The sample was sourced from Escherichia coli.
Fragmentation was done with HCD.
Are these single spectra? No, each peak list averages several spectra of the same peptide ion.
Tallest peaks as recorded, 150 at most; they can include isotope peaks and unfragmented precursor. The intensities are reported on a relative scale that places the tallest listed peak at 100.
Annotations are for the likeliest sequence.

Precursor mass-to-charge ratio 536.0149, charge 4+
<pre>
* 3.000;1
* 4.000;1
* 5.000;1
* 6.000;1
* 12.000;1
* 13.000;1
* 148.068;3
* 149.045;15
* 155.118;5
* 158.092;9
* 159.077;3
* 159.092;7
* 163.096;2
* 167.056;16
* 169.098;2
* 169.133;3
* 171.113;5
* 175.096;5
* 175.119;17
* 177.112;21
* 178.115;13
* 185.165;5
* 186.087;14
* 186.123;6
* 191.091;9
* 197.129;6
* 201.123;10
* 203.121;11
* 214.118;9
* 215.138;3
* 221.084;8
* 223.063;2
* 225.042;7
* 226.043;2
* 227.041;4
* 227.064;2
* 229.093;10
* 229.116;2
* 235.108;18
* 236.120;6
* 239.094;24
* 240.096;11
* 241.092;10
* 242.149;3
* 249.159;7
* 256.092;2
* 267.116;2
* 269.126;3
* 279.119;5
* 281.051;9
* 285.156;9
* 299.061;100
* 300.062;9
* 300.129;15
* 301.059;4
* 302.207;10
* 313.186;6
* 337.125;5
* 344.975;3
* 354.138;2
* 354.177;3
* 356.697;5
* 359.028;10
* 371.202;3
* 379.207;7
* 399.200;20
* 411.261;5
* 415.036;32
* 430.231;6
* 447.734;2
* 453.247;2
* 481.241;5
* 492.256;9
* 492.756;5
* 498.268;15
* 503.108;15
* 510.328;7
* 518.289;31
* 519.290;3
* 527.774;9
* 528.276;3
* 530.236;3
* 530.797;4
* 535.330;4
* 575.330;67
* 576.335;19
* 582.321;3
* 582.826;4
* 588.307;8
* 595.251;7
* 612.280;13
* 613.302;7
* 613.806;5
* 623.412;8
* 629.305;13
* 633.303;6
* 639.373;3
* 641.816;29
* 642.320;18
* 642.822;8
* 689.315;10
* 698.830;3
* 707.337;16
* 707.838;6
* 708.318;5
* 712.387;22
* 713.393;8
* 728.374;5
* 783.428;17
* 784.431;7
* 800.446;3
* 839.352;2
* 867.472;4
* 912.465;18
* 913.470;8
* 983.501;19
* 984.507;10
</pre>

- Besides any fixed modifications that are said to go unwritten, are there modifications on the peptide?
  Nope.

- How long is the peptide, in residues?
  A total of 21 residues.

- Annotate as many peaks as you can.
  175.119 [y1 +R] | 379.207 [y3 +GF] | 575.330 [y5 +PV] | 712.387 [y6 +H] | 356.697 [y6^2] | 783.428 [y7 +A] | 912.465 [y8 +E] | 983.501 [y9 +A] | 492.256 [y9^2] | 527.774 [y10^2 +A] | 613.302 [y12^2 +GN] | 641.816 [y13^2 +G] | 707.337 [y14^2 +M] | 186.087 [b2 +NA] | 300.129 [b3 +N] | 399.200 [b4 +V] | 498.268 [b5 +V] | 629.305 [b6 +M] | 728.374 [b7 +V] | 447.734 [y8-H2O^2] | 633.303 [y13-NH3^2] | 698.830 [y14-NH3^2] | 481.241 [b5-NH3] | 612.280 [b6-NH3] | 158.092 [a2] | 371.202 [a4] | 229.093 [internal GGN] | 285.156 [internal ANV] | 313.186 [internal NVV] | 492.756 [y9^2 M+1] | 528.276 [y10^2 M+1] | 576.335 [y5 M+1] | 613.806 [y12^2 M+1] | 642.320 [y13^2 M+1] | 642.822 [y13^2 M+2] | 707.838 [y14^2 M+1] | 713.393 [y6 M+1] | 784.431 [y7 M+1] | 913.470 [y8 M+1] | 984.507 [y9 M+1]

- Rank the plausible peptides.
  NANVVMVMGGNAAEAHPVGFR - 99%

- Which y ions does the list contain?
  y1, y3, y5, y6, y7, y8, y9, y10, y12, y13 and y14.

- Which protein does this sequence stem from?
  Formate dehydrogenase, nitrate-inducible, major subunit (fdnG, P24183), residues 222 to 242.

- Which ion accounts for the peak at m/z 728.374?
  Identity of m/z 728.374: b7 - the first 7 residues (NANVVMV), charge 1+.